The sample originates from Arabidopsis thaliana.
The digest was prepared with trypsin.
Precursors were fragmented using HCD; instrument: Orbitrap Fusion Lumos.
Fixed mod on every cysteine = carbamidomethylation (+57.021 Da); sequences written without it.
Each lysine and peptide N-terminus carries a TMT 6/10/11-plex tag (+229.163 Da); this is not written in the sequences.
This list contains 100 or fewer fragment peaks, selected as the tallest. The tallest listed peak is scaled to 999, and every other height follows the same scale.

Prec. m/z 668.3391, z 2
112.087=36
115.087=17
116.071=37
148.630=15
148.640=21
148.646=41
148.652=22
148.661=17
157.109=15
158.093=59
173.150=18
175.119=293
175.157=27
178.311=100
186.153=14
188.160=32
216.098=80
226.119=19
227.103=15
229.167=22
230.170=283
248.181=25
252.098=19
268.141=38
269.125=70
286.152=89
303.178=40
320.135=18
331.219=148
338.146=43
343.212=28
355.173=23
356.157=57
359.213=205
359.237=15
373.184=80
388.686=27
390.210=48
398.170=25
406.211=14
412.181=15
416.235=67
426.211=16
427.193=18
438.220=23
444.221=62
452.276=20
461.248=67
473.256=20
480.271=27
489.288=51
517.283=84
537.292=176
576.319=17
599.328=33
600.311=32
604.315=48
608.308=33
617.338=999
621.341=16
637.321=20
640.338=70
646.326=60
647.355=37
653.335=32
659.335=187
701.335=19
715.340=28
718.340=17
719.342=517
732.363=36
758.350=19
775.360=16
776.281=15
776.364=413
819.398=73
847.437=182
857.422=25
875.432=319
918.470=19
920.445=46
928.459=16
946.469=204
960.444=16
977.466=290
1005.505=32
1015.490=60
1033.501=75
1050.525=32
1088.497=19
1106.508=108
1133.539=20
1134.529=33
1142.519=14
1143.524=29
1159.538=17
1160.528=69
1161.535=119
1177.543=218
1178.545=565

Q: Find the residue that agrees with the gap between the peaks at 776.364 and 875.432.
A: For a gap of 99.068, the match is valine (V), with residue mass 99.068.

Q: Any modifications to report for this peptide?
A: None to report.

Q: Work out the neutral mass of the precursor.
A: Neutral mass: 1334.664 Da; formula: (m/z − 1.00728) × 2.

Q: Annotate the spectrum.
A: 175.119: y1 +R, 303.178: y2 +Q, 390.210: y3 +S, 461.248: y4 +A, 617.338: y6 +GV, 732.363: y7 +D, 819.398: y8 +S, 920.445: y9 +T, 977.466: y10 +G, 359.213: b1 +E, 416.235: b2 +G, 517.283: b3 +T, 604.315: b4 +S, 719.342: b5 +D, 776.364: b6 +G, 875.432: b7 +V, 946.469: b8 +A, 1033.501: b9 +S, 157.109: y1-H2O, 158.093: y1-NH3, 286.152: y2-NH3, 373.184: y3-NH3, 444.221: y4-NH3, 599.328: y6-H2O, 600.311: y6-NH3, 715.340: y7-NH3, 960.444: y10-NH3, 701.335: b5-H2O, 758.350: b6-H2O, 857.422: b7-H2O, 928.459: b8-H2O, 1015.490: b9-H2O, 331.219: a1, 489.288: a3, 576.319: a4, 847.437: a7, 918.470: a8, 1005.505: a9, 659.335: p-H2O++, 216.098: int(SQ), 112.087: imm. R-NH3, 230.170: intact tag

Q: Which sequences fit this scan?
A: EGTSDGVASQR
Probability correct: 0.99

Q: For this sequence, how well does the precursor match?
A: The calculated m/z comes out at 668.3387, for an error of +0.6 ppm.

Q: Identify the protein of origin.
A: Cleavage and polyadenylation specificity factor subunit 1 (CPSF160, Q9FGR0), residues 923 to 933; number of other genes with the same peptide: 3.